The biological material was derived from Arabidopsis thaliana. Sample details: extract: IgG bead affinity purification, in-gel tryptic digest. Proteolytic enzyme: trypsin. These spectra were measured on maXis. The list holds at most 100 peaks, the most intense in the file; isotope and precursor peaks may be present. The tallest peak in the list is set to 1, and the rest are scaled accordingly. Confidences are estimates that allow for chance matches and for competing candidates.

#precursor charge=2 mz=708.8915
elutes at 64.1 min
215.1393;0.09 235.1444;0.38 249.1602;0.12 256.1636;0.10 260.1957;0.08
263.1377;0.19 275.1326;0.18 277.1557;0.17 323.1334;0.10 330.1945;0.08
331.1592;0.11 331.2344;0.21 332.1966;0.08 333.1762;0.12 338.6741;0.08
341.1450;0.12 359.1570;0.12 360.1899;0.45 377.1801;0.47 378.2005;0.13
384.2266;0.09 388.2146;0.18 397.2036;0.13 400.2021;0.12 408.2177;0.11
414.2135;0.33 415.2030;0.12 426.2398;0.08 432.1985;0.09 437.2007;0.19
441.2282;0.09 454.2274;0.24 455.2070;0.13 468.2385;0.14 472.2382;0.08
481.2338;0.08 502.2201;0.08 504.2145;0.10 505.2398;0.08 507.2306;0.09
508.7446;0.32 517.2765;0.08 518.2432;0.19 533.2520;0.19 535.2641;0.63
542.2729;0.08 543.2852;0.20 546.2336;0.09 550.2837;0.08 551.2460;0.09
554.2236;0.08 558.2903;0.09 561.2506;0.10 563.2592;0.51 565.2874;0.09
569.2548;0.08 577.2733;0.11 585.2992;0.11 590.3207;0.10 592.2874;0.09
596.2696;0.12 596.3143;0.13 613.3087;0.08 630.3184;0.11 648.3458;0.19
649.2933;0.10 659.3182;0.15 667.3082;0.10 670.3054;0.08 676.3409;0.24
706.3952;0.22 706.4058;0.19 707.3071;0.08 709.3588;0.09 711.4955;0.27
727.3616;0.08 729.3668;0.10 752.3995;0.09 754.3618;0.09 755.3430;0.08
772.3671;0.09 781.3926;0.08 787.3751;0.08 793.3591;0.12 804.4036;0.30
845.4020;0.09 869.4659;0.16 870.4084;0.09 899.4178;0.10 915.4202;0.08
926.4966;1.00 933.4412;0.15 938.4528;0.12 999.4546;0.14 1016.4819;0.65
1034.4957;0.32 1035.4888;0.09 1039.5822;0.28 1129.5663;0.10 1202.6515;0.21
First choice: LTYLGYDFLAIK - 0.99
Elemental formula: C70H105N13O18
Precursor error: -1.1 ppm
Explained intensity: 18%
Observed mass: 1415.768 Da
Marked peaks: b2 at 215.1393, y2 at 260.1957, y3 at 331.2344, b3-H2O at 360.1899, b3 at 378.2005, y7-H2O^2 at 426.2398, y6 at 706.4058, y7 at 869.4659, y8 at 926.4966, y9 at 1039.5822, y10 at 1202.6515